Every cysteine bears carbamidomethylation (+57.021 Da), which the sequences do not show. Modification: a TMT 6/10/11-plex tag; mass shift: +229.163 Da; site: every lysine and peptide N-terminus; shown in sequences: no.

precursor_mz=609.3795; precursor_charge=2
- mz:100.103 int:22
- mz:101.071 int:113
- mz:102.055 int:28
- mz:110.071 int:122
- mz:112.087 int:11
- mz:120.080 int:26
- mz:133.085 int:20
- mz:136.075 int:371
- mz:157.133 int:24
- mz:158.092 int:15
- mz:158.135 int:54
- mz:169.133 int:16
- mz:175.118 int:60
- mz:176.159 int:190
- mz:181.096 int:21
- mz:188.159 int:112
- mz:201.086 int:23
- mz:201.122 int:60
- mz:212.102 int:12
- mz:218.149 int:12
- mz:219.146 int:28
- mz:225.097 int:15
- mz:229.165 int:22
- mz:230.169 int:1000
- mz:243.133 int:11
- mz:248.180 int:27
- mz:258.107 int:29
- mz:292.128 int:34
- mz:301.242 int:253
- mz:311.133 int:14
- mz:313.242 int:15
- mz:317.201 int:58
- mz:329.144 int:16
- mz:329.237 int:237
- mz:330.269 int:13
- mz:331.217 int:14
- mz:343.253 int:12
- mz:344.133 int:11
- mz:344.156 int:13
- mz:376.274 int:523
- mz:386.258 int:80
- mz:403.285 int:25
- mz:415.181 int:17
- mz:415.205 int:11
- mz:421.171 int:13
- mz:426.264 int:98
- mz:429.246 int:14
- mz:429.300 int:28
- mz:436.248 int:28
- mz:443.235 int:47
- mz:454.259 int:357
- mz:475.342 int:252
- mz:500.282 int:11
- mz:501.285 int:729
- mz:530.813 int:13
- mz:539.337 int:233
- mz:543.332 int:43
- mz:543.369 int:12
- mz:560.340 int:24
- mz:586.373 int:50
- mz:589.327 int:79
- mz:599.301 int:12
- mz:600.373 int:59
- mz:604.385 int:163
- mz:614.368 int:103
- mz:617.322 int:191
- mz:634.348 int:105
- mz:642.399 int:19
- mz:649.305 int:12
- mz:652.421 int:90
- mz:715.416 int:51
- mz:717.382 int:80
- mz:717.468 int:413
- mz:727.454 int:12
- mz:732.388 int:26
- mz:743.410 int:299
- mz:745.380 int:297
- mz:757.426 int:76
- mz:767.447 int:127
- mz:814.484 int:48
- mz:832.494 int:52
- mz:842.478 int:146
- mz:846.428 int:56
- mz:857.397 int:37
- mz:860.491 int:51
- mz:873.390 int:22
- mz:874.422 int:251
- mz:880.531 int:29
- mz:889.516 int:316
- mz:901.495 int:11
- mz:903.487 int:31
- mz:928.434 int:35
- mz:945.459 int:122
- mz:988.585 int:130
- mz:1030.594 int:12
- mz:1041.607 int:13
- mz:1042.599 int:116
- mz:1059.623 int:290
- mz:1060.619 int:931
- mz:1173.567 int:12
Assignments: imm E = 102.055; whole tag = 230.169; a1 = 301.242; b1 = 329.237; y1 = 376.274; b2 = 386.258; int GDIE = 415.181; y2 = 475.342; b3 = 501.285; y3-H2O = 586.373; p-H2O^2 = 600.373; y3 = 604.385; b4 = 614.368; a5 = 715.416; y4 = 717.468; b5 = 743.410; y5-H2O = 814.484; y5 = 832.494; b6 = 842.478; y6 = 889.516
Interpretation: VGDIEVK
Match confidence: 99%
Also possible: none
Modifications: only the fixed ones; Error: +1.0 ppm; Matched intensity: 45%; Cleavages seen: 6 of 6; Source protein: Uncharacterized protein (NEMVEDRAFT_v1g186733, A7S7W1); Taxon: Nematostella vectensis; Measured neutral mass: 1216.744 Da

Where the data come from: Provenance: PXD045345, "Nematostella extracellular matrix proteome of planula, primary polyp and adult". Taxonomy: Nematostella vectensis. Recorded for this sample: material: decellularized mesoglea (extracellular matrix). Protein digestion was performed with trypsin. What were the spectra measured on? Q Exactive.